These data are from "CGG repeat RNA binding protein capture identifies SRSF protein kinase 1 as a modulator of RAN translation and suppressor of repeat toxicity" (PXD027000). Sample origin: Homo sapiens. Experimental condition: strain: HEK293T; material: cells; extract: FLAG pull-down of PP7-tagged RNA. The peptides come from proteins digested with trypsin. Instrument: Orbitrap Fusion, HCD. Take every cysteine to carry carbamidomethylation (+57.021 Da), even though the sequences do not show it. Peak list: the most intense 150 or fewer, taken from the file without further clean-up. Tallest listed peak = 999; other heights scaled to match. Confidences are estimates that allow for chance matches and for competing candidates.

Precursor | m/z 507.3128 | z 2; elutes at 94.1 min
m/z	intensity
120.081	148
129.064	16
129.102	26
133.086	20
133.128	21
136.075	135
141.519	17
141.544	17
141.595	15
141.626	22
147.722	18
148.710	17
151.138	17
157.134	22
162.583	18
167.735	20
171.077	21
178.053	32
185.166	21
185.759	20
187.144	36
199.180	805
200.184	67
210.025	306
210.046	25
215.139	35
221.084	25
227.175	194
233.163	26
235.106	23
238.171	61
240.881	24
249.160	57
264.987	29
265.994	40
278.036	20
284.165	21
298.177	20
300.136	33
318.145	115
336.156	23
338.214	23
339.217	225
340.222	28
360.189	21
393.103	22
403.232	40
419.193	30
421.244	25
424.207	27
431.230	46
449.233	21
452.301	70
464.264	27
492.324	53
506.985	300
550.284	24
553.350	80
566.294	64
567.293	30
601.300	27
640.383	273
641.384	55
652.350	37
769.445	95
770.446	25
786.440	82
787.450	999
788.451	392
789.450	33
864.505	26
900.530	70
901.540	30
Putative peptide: LIFSTITSK(+4.03)
Match confidence: 99%
Modifications: a SILAC label on K9 | Molecular formula: C47H76[2H]4N10O14 | Theoretical neutral mass: 1012.6107 Da | Precursor mass error: +0.4 ppm | Precursor neutral mass: 1012.611 Da
Ions assigned:
151.138,y1
238.171,y2
339.217,y3
452.301,y4
553.350,y5
640.383,y6
787.450,y7
900.530,y8
227.175,b2
133.128,y1-H2O
769.445,y7-H2O
199.180,a2
187.144,internal TI-CO
215.139,internal TI
235.106,internal FS
318.145,internal FST-H2O
336.156,internal FST
120.081,imm. F
200.184,a2 isotope
340.222,y3 isotope
641.384,y6 isotope
770.446,y7-H2O isotope
788.451,y7 isotope
789.450,y7 2nd isotope
901.540,y8 isotope